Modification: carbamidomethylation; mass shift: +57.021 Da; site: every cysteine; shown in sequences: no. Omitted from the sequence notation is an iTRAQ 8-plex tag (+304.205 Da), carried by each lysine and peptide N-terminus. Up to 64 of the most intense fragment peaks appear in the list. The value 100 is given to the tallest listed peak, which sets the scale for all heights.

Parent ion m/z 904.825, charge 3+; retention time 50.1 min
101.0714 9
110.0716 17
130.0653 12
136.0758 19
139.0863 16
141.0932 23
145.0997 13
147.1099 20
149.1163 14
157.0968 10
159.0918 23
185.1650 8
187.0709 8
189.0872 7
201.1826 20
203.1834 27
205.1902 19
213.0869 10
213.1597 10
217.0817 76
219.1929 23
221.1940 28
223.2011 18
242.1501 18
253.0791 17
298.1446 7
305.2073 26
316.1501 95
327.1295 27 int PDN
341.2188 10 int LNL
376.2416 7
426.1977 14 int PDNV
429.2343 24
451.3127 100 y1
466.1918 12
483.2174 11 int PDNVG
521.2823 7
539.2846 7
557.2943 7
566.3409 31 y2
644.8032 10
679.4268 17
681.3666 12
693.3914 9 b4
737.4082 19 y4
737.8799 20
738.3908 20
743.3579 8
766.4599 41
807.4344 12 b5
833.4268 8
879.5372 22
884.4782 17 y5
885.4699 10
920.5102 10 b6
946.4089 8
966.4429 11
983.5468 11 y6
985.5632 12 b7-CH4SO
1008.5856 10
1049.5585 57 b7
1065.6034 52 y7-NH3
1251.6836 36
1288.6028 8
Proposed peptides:
  GM[+15.9949]ALNLEPDNVGVVVFGNDK | 90%
PTMs: oxidation on M2
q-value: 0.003
Observed mass: 2711.453 Da

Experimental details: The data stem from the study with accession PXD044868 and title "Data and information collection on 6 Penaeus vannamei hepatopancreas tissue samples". Organism: Penaeus vannamei. Experimental condition: material: hepatopancreas; treatment: white spot syndrome virus infection; time: 12 h post infection. Digested with trypsin. Which instrument? Q Exactive HF.